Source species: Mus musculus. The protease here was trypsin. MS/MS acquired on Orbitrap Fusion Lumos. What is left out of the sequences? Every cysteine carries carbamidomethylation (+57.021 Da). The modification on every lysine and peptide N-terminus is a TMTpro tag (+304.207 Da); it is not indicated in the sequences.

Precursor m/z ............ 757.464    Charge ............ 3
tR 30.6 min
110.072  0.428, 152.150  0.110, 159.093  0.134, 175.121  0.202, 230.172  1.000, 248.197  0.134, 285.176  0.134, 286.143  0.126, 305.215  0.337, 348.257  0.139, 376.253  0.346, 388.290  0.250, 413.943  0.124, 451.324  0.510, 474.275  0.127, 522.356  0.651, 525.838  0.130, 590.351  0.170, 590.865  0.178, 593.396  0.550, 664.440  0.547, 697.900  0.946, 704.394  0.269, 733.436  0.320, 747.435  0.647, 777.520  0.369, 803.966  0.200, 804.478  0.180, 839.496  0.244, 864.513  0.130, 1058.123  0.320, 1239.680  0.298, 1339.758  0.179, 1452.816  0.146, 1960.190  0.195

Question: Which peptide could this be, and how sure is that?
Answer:
1. AQNKETNVLAAAK - 0.99

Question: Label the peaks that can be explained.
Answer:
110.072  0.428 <?>, 152.150  0.110 <?>, 159.093  0.134 <?>, 175.121  0.202 <?>, 230.172  1.000 <?>, 248.197  0.134 <?>, 285.176  0.134 <?>, 286.143  0.126 <?>, 305.215  0.337 <cleaved tag>, 348.257  0.139 <a(1)+>, 376.253  0.346 <b(1)+>, 388.290  0.250 <?>, 413.943  0.124 <?>, 451.324  0.510 <y(1)+>, 474.275  0.127 <?>, 522.356  0.651 <y(2)+>, 525.838  0.130 <b(4)++>, 590.351  0.170 <b(5)++>, 590.865  0.178 <?>, 593.396  0.550 <y(3)+>, 664.440  0.547 <y(4)+>, 697.900  0.946 <b(7)++>, 704.394  0.269 <?>, 733.436  0.320 <?>, 747.435  0.647 <b(8)++>, 777.520  0.369 <y(5)+>, 803.966  0.200 <b(9)++>, 804.478  0.180 <?>, 839.496  0.244 <b(10)++>, 864.513  0.130 <?>, 1058.123  0.320 <?>, 1239.680  0.298 <?>, 1339.758  0.179 <?>, 1452.816  0.146 <?>, 1960.190  0.195 <?>

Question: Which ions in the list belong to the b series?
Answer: b1, b4, b5, b7, b8, b9 and b10.

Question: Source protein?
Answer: STE20-like serine/threonine-protein kinase (Slk, O54988), residues 51 to 63.